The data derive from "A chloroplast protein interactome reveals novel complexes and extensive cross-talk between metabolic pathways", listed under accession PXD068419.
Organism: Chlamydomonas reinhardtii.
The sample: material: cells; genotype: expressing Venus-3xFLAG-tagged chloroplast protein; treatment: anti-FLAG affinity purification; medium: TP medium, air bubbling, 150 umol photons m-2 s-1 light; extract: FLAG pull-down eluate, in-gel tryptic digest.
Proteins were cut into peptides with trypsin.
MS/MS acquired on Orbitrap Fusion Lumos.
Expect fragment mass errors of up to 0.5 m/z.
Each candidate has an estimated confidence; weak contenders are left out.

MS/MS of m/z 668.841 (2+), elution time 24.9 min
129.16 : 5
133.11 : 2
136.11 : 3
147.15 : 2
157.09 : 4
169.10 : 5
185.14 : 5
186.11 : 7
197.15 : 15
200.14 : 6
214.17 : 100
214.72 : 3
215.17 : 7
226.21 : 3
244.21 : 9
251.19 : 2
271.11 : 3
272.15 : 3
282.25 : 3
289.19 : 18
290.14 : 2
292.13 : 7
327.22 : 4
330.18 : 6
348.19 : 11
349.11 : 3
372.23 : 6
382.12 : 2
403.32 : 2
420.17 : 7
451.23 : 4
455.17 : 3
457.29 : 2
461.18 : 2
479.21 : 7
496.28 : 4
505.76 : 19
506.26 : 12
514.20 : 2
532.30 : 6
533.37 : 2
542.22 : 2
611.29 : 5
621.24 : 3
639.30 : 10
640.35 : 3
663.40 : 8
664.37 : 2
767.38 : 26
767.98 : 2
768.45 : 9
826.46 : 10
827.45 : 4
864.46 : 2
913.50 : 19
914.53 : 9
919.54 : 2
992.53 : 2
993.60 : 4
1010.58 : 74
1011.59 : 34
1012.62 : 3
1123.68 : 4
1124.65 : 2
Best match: VNIPSYMC[+57.0215]KPK
Chance of being right: 0.99
Chemical formula: C59H97N15O16S2 | Intensity explained: 64% | Source protein: Small ribosomal subunit protein uS4c (rps4, P48270) | Taxon: Chlamydomonas reinhardtii
Fragment matches:
147.15 y1
244.21 y2
372.23 y3
532.30 y4
663.40 y5
826.46 y6
913.50 y7
457.29 y7^2
1010.58 y8
505.76 y8^2
1123.68 y9
214.17 b2
327.22 b3
129.16 y1-18
226.21 y2-18
992.53 y8-18
993.60 y8-17
197.15 b2-17
186.11 a2
136.11 Y immonium
533.37 y4 iso1
664.37 y5 iso1
827.45 y6 iso1
914.53 y7 iso1
1011.59 y8 iso1
1124.65 y9 iso1